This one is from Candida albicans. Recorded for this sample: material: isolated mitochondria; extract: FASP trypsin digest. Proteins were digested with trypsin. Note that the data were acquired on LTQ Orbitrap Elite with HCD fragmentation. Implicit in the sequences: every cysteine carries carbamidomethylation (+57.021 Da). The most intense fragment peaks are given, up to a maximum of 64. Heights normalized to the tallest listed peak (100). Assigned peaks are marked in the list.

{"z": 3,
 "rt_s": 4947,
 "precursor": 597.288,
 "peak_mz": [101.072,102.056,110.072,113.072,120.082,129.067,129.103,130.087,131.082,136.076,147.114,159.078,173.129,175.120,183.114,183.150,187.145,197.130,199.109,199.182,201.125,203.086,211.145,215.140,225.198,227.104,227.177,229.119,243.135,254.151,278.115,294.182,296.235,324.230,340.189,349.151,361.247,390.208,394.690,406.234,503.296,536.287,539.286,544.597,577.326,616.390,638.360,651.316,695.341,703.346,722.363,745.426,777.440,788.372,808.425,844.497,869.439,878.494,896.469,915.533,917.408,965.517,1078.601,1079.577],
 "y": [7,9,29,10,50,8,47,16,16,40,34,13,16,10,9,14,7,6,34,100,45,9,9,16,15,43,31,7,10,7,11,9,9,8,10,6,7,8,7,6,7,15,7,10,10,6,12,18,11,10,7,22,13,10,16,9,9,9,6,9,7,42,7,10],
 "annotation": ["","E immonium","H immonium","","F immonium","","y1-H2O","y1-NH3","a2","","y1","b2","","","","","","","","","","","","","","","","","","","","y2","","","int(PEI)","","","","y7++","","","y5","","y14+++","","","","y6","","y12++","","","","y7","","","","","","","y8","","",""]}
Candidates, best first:
* GTPEIEFVEHN[+0.9840]GANFK: 98%
Mods: deamidation on N11 | Elemental formula: C80H116N20O27 | Calculated mass: 1788.8319 Da | Explained intensity: 30% | Cleavages seen: 8 of 15 | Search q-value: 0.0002 | Protein match: Acylglycerol lipase (CAALFM_C109980CA, A0A1D8PEQ8) | Observed mass: 1788.842 Da | Residues the ladder does not order: G1-T2, P3-E4, I5-V8, G12-N14